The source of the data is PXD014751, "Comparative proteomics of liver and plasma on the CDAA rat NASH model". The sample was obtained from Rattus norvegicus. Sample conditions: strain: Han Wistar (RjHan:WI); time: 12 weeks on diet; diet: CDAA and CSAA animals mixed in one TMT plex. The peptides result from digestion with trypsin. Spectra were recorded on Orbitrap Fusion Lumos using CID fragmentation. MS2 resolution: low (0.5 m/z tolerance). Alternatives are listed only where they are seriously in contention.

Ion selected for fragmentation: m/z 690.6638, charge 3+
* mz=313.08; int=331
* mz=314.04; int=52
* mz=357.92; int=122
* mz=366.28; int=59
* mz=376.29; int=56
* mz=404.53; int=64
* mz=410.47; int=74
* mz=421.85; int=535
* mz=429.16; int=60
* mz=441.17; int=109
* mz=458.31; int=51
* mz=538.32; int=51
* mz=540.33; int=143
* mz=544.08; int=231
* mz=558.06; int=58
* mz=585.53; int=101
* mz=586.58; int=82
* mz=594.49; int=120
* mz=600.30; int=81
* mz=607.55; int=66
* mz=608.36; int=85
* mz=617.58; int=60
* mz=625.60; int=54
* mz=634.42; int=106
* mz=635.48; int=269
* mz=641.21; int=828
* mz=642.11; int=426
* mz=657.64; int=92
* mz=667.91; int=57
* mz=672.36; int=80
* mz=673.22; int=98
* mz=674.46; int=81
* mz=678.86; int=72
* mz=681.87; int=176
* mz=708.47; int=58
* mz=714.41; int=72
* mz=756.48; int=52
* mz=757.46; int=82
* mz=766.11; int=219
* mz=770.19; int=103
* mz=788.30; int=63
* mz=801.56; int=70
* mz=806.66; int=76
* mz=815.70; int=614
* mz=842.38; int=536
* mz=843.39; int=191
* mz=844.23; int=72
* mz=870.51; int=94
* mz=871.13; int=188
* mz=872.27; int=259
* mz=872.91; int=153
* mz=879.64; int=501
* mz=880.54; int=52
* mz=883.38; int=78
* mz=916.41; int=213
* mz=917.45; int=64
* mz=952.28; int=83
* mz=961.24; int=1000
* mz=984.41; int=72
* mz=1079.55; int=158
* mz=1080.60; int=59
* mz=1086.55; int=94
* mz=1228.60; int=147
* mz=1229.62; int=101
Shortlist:
* [TMT6plex]-QAGNNQPFTLDDVQYM [0.90]
Mods: a TMT 6/10/11-plex tag on the N-terminus; Chemical formula: C87[13C]4H137N22[15N]O30S; Precursor mass error: -1.5 ppm; Intensity explained: 54%; Bond coverage: 12 of 15; Source protein: Hydroxymethylglutaryl-CoA synthase, mitochondrial (Hmgcs2, P22791); Order not fixed by the main ion series: Q1-A2, G3-N4, P7-F8
Fragment ions: 313.08 = y_2; 421.85 = b_6^2; 429.16 = b_2; 441.17 = y_3; 458.31 = a_3; 540.33 = y_4; 544.08 = b_8^2; 585.53 = b_9-H2O^2; 594.49 = b_9^2; 600.30 = b_4; 708.47 = b_11^2; 714.41 = b_5; 766.11 = b_12^2; 770.19 = y_6; 815.70 = b_13^2; 842.38 = b_6; 843.39 = b_6 iso1; 870.51 = b_14-H2O^2; 879.64 = b_14^2; 883.38 = y_7; 961.24 = b_15^2; 984.41 = y_8; 1086.55 = b_8; 1228.60 = y_10; 1229.62 = y_10 iso1